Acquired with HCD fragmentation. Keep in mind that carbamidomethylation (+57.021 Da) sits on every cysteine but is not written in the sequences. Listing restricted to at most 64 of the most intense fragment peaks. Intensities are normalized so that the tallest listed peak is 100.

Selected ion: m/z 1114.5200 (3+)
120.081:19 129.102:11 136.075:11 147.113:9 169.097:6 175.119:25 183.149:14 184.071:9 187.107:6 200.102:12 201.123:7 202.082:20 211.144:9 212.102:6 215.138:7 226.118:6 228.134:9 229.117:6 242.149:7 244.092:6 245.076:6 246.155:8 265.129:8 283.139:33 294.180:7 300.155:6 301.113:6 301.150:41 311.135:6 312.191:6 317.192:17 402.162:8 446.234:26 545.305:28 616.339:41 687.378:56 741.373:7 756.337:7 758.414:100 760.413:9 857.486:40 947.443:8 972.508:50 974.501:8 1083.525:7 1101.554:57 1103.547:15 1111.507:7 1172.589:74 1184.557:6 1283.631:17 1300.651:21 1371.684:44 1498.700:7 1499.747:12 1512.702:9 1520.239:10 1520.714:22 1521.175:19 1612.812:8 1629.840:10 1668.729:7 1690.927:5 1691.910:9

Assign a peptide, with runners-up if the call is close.
SVPCQDPITGENLASCLQAQAEDVAAAVEAAR (confidence 0.99)

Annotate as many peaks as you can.
b2-H2O: 169.10
y1: 175.12
internal PI-CO: 183.15
b2: 187.11
internal QA: 200.10
internal VE-CO: 201.12
internal PI: 211.14
internal IT: 215.14
internal NL: 228.13
internal VE: 229.12
internal LQ: 242.15
internal QD: 244.09
internal ED: 245.08
y2: 246.16
internal PIT-H2O: 294.18
internal AVE: 300.16
internal GEN: 301.11
internal PIT: 312.19
y3: 317.19
internal TGEN: 402.16
y4: 446.23
y5: 545.31
y6: 616.34
y7: 687.38
y15-H2O 2+: 741.37
y8: 758.41
y9: 857.49
y10: 972.51
y11: 1101.55
y12: 1172.59
y13-NH3: 1283.63
y13: 1300.65
y14: 1371.68
y15: 1499.75
y29-H2O 2+: 1520.71
y16: 1612.81

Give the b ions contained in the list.
b2.

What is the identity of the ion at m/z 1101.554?
m/z 1101.554 is labelled y11, which refers to the last 11 residues (EDVAAAVEAAR), charge 1+.

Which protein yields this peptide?
Aldehyde dehydrogenase family 16 member A1 (ALDH16A1, Q8IZ83), residues 56 to 87.

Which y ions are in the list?
y1, y2, y3, y4, y5, y6, y7, y8, y9, y10, y11, y12, y13, y14, y15 and y16.